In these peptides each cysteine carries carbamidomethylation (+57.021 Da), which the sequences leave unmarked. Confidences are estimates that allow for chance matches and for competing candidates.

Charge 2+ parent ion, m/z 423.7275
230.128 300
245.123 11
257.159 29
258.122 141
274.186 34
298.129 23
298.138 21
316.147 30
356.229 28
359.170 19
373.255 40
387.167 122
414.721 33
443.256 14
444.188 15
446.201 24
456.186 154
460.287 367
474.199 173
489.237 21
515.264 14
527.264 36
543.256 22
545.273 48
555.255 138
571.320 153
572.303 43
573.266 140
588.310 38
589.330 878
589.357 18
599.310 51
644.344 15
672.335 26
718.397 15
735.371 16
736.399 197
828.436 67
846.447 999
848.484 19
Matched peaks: -
Best match: not identified
Measured neutral mass: 845.440 Da

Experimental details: Sample from Caulobacter vibrioides NA1000. Proteins were cut into peptides with trypsin. Instrument: timsTOF Pro.